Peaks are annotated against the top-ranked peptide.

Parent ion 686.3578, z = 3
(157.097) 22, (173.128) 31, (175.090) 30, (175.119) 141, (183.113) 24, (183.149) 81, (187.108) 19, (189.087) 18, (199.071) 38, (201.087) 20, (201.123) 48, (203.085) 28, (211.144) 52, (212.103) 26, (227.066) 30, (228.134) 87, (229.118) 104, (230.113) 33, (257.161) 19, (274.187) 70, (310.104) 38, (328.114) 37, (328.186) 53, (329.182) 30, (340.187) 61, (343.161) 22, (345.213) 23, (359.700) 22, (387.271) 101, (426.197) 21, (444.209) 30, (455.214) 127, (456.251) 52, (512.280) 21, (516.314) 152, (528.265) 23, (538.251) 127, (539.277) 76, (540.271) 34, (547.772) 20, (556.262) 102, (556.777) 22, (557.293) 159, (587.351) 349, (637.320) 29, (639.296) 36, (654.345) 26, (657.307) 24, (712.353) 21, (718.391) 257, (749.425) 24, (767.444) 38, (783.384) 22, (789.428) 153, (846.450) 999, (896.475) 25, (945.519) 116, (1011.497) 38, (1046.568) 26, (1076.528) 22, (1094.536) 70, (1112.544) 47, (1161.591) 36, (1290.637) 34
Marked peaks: 846.45 (y8), 587.35 (y5), 718.39 (y6), 557.29 (b5), 789.43 (y7), 516.31 (y4), 175.12 (y1), 455.21 (internal-PIED), 945.52 (y9), 229.12 (b2), 556.26 (internal-PIEDT), 387.27 (y3), 228.13 (internal-VQ), 183.15 (internal-PI-CO), 539.28 (b5-H2O), 1094.54 (b10-H2O), 274.19 (y2), 340.19 (internal-PIE), 328.19 (b3), 211.14 (internal-PI), 201.12 (a2), 1112.54 (b10), 1011.50 (b9), 1161.59 (y11), 540.27 (b5-NH3), 1290.64 (y12), 230.11 (internal-QT), 175.09 (internal-AM-CO), 444.21 (internal-DVQT), 329.18 (internal-VQT), 637.32 (b6-NH3), 203.09 (internal-AM), 1046.57 (y10), 212.10 (internal-QT-H2O), 654.35 (b6), 896.48 (b8), 749.43 (b7-H2O), 343.16 (internal-DVQ), 157.10 (internal-VG), 359.70 (y6^2), 201.09 (internal-AE), 257.16 (y2-NH3)
Candidates:
#1 LDVQTPIEDTVGAMAELVR, probability 0.99
Mods: none
Theoretical neutral mass: 2056.0511 Da
Share of listed intensity explained: 85%
Bond coverage: 16 of 18
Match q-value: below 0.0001
From protein: Oxidoreductase, aldo/keto reductase family (MXAN_0303, Q1DFJ0)
Residues: 127-145
Species: Myxococcus xanthus
Neutral mass: 2056.052 Da
Stretches of unproven order: L1-D2, Q4-T5

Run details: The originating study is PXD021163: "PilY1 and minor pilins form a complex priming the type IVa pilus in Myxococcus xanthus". Biological source: Myxococcus xanthus DK 1622. Sample details: strain: DK1622 derivative. Protease: trypsin. Acquired on Q Exactive.